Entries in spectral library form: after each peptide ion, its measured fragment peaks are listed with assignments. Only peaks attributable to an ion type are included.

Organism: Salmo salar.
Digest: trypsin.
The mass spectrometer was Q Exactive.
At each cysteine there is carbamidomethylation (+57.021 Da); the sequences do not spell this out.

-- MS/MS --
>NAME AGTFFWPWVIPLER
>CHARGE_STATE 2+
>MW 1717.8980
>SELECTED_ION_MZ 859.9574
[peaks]
159.091 ... 770 (W immonium)
175.119 ... 901 (y1)
230.113 ... 455 (b3)
284.139 ... 1051 (int. WP)
334.154 ... 450 (int. FW)
359.171 ... 637 (b4-18)
383.207 ... 1031 (int. PWV)
497.270 ... 936 (y4-17)
505.291 ... 392 (y8^2)
506.240 ... 680 (b5-18)
514.297 ... 2068 (y4)
627.382 ... 1197 (y5)
692.317 ... 617 (b6-18)
710.329 ... 200 (b6)
726.451 ... 813 (y6)
912.532 ... 710 (y7)
1009.580 ... 9999 (y8)
1195.660 ... 1909 (y9)
1342.723 ... 752 (y10)
Posterior probability: 0.99

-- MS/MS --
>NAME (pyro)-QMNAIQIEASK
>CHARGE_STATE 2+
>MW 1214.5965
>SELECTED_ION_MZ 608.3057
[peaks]
215.085 ... 833 (a2)
234.145 ... 1188 (y2)
242.150 ... 807 (int. IQ)
243.080 ... 1295 (b2)
305.182 ... 1816 (y3)
329.129 ... 315 (a3)
357.123 ... 9999 (b3)
400.163 ... 760 (a4)
416.215 ... 736 (y4-18)
428.160 ... 4157 (b4)
434.225 ... 1758 (y4)
513.250 ... 332 (a5)
541.242 ... 319 (b5)
547.311 ... 1488 (y5)
657.358 ... 1063 (y6-18)
658.343 ... 2210 (y6-17)
675.368 ... 2242 (y6)
788.452 ... 1827 (y7)
859.492 ... 356 (y8)
Posterior probability: 0.99

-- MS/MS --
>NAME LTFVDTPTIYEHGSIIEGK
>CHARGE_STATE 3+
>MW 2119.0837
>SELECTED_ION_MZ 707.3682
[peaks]
187.144 ... 7988 (a2)
197.128 ... 5140 (b2-18)
204.134 ... 7190 (y2)
215.139 ... 5651 (b2)
249.123 ... 3379 (int. TF)
315.166 ... 5129 (y3-18)
344.196 ... 7718 (b3-18)
362.170 ... 3149 (int. FVD)
446.266 ... 2255 (y4)
703.396 ... 5629 (y7)
772.383 ... 8831 (b14-18^2)
821.911 ... 1977 (y15-17^2)
830.415 ... 2223 (y15^2)
840.460 ... 6780 (y8)
969.490 ... 3067 (y9)
1132.561 ... 9999 (y10)
1245.641 ... 1953 (y11)
1346.700 ... 2167 (y12)
1443.744 ... 4778 (y13)
Posterior probability: 0.99